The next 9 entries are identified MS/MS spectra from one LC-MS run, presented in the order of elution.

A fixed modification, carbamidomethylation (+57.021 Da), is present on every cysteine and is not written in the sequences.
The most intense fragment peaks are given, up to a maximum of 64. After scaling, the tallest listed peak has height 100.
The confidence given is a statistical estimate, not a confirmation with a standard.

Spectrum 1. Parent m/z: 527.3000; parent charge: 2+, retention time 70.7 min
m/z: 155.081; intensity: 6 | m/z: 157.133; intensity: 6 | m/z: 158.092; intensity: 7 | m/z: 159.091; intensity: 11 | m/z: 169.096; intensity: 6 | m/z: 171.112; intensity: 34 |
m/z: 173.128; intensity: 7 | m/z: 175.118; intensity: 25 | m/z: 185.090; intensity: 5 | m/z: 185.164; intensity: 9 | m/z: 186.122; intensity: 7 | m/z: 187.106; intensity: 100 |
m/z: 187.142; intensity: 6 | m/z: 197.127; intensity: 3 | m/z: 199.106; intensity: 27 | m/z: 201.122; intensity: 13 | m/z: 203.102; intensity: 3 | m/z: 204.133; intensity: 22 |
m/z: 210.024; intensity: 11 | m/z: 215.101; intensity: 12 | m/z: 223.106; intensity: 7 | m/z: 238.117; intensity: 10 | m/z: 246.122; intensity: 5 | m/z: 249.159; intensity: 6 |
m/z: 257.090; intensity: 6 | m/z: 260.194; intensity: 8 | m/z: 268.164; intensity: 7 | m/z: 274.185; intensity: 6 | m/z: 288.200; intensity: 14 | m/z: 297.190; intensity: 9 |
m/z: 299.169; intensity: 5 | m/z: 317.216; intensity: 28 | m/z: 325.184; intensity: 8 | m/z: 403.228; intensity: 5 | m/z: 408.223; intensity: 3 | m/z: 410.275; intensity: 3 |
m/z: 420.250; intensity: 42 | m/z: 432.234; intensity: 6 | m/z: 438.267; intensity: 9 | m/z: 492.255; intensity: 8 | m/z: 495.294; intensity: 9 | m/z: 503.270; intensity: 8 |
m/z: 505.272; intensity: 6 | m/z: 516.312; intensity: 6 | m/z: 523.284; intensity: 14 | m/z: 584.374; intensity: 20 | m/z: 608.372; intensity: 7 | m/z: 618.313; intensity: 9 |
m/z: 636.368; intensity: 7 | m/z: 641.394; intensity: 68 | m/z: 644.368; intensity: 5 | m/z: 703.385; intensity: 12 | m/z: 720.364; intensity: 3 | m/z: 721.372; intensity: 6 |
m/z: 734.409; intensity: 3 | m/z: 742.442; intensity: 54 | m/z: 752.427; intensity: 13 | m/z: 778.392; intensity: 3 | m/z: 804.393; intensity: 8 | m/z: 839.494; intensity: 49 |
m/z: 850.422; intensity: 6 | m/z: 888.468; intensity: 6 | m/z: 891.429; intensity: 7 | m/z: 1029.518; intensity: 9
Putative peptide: DVPTGPGILGK [99%]
Matched peaks: 187.106 a2; 641.394 y7; 742.442 y8; 839.494 y9; 420.250 y9^2+; 171.112 GI internal; 317.216 y3; 199.106 PT internal; 204.133 y2; 584.374 y6; 523.284 PTGPGI internal; 215.101 b2; 438.267 PGILG internal; 325.184 GPGI internal; 268.164 PGI internal; 186.122 y2-H2O; 155.081 GP internal; 197.127 VP internal

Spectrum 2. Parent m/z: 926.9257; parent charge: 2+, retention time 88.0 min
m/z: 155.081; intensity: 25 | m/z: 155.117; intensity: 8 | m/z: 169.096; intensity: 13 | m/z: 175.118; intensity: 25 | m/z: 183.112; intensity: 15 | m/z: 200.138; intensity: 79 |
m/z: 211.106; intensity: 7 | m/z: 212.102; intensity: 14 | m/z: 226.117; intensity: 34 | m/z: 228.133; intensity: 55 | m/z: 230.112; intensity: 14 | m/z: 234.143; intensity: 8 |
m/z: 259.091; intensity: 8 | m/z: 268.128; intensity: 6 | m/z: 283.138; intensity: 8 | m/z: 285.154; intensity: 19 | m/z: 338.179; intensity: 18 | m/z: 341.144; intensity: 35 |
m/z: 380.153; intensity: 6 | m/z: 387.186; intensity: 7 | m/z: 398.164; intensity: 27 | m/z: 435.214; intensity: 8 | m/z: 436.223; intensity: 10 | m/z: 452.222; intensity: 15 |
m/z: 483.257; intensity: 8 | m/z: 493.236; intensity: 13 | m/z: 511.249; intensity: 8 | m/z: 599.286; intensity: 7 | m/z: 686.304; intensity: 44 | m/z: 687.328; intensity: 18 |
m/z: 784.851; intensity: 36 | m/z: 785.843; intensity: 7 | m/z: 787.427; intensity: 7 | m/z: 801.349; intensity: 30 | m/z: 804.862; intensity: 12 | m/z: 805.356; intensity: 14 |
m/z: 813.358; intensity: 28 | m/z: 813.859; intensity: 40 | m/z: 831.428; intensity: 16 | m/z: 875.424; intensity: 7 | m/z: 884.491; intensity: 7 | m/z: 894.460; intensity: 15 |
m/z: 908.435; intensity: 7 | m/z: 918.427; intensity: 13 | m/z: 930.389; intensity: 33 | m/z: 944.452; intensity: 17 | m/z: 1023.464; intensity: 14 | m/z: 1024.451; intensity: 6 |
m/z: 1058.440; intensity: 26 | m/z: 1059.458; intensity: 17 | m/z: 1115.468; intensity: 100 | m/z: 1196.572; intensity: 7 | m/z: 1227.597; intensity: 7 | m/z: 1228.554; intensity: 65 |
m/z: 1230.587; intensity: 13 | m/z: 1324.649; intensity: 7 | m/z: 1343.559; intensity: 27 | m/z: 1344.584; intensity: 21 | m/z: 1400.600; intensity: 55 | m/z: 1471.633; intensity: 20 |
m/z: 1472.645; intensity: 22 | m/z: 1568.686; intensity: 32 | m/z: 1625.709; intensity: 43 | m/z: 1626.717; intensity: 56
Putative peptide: NIGPAGDLGQEDSFNYR [99%]
Matched peaks: 1115.468 y9; 200.138 a2; 1228.554 y10; 1626.717 y15 iso1; 1400.600 y12; 228.133 b2; 1625.709 y15; 813.859 y15^2+ iso1; 784.851 y14^2+; 341.144 PAGD internal; 226.117 GPA internal; 930.389 y7; 1568.686 y14; 801.349 y6; 813.358 y15^2+; 1058.440 y8; 155.081 GP internal; 175.118 y1; 1472.645 y13 iso1; 1471.633 y13; 285.154 b3; 338.179 y2; 452.222 y3; 169.096 PA internal; 493.236 b6-NH3; 283.138 GPAG internal; 511.249 PAGDLG internal; 599.286 y4; 211.106 b2-NH3; 268.128 b3-NH3

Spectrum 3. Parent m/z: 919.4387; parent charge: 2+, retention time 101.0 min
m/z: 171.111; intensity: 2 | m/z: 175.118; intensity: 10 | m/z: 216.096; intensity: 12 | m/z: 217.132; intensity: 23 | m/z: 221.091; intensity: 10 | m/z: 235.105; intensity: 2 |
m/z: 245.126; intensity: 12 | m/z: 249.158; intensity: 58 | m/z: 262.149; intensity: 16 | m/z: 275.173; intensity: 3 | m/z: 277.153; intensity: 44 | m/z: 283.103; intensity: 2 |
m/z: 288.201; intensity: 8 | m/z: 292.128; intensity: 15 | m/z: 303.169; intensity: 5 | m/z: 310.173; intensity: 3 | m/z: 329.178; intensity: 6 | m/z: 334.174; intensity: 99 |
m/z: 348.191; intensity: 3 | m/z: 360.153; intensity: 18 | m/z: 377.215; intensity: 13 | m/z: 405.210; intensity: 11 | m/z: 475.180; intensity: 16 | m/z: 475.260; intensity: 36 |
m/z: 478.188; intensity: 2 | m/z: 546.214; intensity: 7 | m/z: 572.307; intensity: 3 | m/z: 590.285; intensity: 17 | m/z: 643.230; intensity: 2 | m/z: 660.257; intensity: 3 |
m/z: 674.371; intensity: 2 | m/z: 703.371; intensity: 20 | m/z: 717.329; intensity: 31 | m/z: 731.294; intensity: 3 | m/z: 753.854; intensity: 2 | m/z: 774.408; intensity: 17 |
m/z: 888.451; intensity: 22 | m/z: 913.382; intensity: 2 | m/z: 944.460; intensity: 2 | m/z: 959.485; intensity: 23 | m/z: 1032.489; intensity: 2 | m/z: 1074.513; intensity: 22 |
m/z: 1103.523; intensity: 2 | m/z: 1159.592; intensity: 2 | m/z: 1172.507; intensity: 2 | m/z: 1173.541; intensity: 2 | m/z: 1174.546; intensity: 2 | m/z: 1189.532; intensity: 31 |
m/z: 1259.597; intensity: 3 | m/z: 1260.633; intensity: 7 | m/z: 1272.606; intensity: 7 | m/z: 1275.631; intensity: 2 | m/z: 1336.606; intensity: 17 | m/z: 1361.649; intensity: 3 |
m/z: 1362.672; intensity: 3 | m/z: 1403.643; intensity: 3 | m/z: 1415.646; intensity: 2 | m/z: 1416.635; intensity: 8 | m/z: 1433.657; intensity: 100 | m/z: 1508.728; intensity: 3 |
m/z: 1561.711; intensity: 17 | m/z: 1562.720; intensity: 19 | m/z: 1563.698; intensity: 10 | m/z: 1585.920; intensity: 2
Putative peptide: IYGAPFDDANALDNVSR [99%]
Matched peaks: 1433.657 y13; 334.174 b3; 249.158 a2; 277.153 b2; 475.260 y4; 1189.532 y11; 717.329 y13^2+; 959.485 y9; 888.451 y8; 1074.513 y10; 703.371 y6; 1562.720 y15 iso1; 360.153 PFD internal; 1561.711 y15; 774.408 y7; 590.285 y5; 1336.606 y12; 262.149 y2; 475.180 PFDD internal; 292.128 YGA internal; 377.215 a4; 245.126 y2-NH3; 405.210 b4; 175.118 y1; 221.091 YG internal; 1416.635 y13-NH3; 546.214 PFDDA internal; 660.257 PFDDAN internal; 1172.507 y11-NH3; 1415.646 y13-H2O

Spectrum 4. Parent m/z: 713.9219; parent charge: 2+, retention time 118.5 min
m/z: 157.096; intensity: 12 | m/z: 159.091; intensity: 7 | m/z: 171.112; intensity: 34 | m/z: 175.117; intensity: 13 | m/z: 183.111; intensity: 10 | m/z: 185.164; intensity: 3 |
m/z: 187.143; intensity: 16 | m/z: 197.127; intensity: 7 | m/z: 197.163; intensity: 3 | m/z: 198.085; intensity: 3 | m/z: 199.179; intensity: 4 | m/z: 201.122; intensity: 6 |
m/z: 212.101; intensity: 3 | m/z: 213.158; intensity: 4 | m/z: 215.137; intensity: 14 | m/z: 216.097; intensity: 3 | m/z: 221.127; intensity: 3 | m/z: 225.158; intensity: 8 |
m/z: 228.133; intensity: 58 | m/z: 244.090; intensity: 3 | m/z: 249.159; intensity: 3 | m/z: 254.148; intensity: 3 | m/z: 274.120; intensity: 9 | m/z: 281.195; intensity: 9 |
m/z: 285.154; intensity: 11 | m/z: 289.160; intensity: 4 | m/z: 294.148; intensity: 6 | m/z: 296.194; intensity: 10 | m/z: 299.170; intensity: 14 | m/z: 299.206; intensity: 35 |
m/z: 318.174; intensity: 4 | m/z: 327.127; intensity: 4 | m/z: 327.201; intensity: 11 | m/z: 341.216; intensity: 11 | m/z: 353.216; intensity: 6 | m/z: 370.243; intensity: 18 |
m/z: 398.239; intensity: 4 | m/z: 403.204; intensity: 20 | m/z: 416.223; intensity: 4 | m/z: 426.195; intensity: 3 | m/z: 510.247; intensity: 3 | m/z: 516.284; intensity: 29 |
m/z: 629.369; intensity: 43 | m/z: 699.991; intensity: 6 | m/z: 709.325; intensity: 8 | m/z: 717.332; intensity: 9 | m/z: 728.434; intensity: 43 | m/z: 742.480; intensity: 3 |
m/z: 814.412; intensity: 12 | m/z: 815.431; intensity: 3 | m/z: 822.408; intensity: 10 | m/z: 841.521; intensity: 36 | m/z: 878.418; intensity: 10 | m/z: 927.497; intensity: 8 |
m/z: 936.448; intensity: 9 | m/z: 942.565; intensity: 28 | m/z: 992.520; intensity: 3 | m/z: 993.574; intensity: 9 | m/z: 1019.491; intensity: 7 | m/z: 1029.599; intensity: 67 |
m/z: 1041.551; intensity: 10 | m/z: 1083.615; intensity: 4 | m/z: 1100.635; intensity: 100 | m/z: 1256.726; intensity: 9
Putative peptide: GLGVASTLVLLNNR [99%]
Matched peaks: 1100.635 y10; 1029.599 y9; 228.133 b3; 728.434 y6; 629.369 y5; 841.521 y7; 299.206 a4; 171.112 b2; 516.284 y4; 942.565 y8; 403.204 y3; 370.243 a5; 187.143 TL-CO internal; 215.137 TL internal; 175.117 y1; 157.096 GV internal; 341.216 LLN internal; 327.201 b4; 1256.726 y12; 197.127 TL-H2O internal; 289.160 y2; 213.158 LV internal; 1083.615 y10-NH3; 398.239 b5; 185.164 LV-CO internal

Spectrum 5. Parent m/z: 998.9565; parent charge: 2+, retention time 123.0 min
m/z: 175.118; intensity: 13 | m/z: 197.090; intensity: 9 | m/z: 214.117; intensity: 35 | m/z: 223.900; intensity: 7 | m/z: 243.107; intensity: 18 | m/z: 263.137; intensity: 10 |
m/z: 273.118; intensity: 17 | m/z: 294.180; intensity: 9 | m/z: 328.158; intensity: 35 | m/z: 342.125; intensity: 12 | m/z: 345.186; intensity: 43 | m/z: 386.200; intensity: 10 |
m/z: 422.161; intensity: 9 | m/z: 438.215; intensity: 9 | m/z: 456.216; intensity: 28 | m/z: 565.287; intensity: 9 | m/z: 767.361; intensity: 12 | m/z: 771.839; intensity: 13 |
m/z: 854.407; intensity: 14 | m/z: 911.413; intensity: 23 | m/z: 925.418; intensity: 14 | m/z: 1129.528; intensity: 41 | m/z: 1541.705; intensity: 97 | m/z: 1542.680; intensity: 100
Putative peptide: VNNQPEDAGFASAMAEAFK [90%]
Matched peaks: 1541.705 y15; 1129.528 y11; 214.117 b2; 328.158 b3; 456.216 b4; 243.107 NQ internal; 925.418 b9; 854.407 y8; 342.125 PED internal; 767.361 y7; 438.215 b4-H2O; 565.287 y5; 294.180 y2; 197.090 b2-NH3

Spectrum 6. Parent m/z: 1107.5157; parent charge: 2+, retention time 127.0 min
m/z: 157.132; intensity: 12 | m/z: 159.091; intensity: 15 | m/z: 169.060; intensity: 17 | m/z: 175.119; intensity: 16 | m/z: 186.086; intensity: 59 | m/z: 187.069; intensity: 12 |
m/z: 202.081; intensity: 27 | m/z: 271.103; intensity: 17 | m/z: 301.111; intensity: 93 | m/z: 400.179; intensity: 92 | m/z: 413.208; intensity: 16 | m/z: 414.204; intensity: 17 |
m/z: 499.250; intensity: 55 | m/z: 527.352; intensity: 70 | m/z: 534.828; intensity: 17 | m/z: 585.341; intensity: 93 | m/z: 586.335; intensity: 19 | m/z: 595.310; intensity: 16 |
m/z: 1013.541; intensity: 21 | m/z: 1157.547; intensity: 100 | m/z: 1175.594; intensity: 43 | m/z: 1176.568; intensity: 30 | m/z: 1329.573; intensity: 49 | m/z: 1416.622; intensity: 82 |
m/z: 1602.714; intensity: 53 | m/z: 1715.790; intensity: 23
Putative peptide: NADVVLWSGDPFSSYTQAEK [90%]
Matched peaks: 1157.547 y10; 301.111 b3; 400.179 b4; 1416.622 y13; 186.086 b2; 499.250 b5; 1602.714 y14; 1329.573 y12; 1715.790 y15; 169.060 b2-NH3; 595.310 b6-NH3; 159.091 imm(W); 187.069 AD internal

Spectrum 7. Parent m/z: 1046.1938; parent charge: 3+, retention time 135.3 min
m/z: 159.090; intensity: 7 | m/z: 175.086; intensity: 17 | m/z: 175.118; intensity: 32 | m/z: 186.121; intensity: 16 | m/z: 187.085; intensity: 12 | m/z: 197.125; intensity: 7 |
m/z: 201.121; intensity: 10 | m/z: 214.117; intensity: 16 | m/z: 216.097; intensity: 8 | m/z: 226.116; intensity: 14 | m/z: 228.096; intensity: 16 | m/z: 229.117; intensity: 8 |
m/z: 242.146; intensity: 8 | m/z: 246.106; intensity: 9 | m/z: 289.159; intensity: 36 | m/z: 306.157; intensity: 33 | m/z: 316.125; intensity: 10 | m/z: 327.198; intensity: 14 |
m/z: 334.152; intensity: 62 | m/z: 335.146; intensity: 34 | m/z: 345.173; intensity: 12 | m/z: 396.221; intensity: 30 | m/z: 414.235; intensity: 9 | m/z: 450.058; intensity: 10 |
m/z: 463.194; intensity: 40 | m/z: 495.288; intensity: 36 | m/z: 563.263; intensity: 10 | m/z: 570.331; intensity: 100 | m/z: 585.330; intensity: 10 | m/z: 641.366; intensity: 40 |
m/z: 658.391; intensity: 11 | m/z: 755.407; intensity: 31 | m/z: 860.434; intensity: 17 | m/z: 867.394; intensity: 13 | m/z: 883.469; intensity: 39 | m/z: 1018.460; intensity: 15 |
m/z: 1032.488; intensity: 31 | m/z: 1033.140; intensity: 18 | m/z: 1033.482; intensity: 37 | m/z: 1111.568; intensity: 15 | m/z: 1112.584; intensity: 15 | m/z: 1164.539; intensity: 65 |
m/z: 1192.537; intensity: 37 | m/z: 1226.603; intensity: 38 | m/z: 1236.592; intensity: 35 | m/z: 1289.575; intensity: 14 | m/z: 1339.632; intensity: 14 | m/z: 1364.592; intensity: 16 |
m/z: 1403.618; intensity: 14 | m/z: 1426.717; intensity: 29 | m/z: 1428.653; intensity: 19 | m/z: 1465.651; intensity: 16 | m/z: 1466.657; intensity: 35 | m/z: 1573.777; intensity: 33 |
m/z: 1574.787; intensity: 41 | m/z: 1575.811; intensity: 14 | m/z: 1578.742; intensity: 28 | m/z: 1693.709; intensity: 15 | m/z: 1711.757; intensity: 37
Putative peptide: SSAVSTSVFGATGPQSVFSLDDIQNAPAINR [90%]
Matched peaks: 570.331 y5; 1574.787 y14 iso1; 641.366 y6; 883.469 y8; 1226.603 y11; 289.159 y2; 1573.777 y14; 175.118 y1; 755.407 y7; 396.221 PAIN internal; 1426.717 y13; 228.096 b3-H2O; 1111.568 y10; 345.173 b4; 246.106 b3

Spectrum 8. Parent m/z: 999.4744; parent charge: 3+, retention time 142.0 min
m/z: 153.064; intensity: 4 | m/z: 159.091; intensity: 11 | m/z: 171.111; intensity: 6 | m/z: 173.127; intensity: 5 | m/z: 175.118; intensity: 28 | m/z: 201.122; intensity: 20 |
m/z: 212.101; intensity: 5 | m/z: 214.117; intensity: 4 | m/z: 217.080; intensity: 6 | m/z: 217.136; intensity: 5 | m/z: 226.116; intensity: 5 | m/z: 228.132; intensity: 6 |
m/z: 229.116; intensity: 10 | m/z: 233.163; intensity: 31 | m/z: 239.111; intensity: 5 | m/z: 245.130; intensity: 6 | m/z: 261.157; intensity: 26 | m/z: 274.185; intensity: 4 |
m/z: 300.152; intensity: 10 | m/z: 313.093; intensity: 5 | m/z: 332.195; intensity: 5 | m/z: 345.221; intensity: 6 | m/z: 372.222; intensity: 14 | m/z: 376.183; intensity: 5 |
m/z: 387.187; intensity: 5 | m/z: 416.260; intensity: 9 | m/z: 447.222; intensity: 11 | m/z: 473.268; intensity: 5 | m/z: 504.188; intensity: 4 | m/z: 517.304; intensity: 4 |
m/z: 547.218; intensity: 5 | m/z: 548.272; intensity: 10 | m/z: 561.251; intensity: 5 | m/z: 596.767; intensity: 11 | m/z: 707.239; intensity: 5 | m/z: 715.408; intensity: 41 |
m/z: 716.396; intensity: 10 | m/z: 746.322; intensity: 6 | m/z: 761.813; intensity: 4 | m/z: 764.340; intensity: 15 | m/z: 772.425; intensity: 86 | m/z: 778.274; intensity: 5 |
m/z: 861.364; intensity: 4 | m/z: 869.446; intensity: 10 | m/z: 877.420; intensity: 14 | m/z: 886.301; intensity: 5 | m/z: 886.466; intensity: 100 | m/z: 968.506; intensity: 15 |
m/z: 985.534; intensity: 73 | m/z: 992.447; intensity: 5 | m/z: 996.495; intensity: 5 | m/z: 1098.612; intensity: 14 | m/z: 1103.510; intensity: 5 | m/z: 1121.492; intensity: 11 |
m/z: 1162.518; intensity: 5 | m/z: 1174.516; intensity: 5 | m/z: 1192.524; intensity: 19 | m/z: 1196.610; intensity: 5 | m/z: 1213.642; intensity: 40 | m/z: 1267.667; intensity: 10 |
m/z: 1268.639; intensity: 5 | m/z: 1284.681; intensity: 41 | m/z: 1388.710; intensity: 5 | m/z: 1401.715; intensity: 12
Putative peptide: FIADTSELDEACCTVADIVNGPTTAAVR [99%]
Matched peaks: 886.466 y9; 772.425 y8; 985.534 y10; 1284.681 y13; 715.408 y7; 1213.642 y12; 233.163 a2; 175.118 y1; 261.157 b2; 201.122 TV internal; 1192.524 b11; 764.340 b7; 968.506 y10-NH3; 1098.612 y11; 877.420 b8; 1121.492 b10; 447.222 b4; 300.152 IAD internal; 229.116 LD internal; 548.272 b5; 1267.667 y13-NH3; 869.446 y9-NH3; 416.260 y4; 345.221 y3; 746.322 b7-H2O; 217.080 DT internal; 171.111 VA internal; 1196.610 y12-NH3; 173.127 TV-CO internal; 992.447 b9; 1174.516 b11-H2O; 387.187 TVAD internal; 332.195 b3; 214.117 VN internal; 274.185 y2; 517.304 y5

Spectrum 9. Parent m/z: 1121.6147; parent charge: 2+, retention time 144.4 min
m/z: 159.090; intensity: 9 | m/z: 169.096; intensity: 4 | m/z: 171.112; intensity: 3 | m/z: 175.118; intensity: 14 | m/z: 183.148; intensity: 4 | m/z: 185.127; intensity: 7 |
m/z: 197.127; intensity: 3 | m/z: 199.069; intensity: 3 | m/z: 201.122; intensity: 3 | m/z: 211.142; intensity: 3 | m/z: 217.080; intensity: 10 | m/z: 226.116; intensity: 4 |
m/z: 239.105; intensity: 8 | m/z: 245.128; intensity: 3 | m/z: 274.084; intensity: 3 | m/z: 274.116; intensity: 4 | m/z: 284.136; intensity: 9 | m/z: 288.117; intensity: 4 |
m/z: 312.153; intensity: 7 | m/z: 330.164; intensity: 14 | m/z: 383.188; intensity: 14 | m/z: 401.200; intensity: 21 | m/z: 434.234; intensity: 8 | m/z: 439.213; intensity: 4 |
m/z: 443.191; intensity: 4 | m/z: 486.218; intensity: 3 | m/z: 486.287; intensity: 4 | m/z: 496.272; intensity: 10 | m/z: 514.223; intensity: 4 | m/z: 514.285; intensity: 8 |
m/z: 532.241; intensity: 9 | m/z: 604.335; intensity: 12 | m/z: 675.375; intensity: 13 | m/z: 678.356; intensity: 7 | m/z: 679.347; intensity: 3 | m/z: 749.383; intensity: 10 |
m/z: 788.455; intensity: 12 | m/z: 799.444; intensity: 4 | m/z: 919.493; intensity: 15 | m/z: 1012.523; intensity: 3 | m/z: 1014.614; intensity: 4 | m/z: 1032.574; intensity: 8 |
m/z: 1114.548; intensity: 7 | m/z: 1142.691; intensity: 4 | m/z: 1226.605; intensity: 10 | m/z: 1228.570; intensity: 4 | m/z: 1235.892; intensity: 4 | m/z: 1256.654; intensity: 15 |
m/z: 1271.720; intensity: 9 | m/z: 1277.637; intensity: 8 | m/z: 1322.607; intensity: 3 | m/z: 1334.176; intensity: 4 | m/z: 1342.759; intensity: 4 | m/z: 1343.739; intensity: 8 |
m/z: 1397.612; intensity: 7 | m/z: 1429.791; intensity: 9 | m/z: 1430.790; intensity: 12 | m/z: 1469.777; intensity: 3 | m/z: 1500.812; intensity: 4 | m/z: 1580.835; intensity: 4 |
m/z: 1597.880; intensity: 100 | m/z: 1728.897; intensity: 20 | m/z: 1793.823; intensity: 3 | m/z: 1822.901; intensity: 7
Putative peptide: LASEIMPASAEQLLLAGITSAR [90%]
Matched peaks: 1597.880 y16; 401.200 b4; 1728.897 y17; 330.164 SEI internal; 175.118 y1; 383.188 b4-H2O; 675.375 y7; 604.335 y6; 788.455 y8; 1430.790 y14 iso1; 496.272 b5-H2O; 217.080 SE internal; 1429.791 y14; 1271.720 y12; 434.234 y4; 514.285 b5; 185.127 b2; 312.153 SEI-H2O internal; 288.117 ASE internal; 486.287 a5; 799.444 y16^2+; 1228.570 b12; 1014.614 y10; 169.096 PA internal; 1580.835 y16-NH3; 1342.759 y13; 1500.812 y15; 1142.691 y11; 199.069 SE-H2O internal; 245.128 IM internal; 171.112 GI internal

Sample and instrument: Protein cleavage by trypsin. Spectra were acquired on Q Exactive.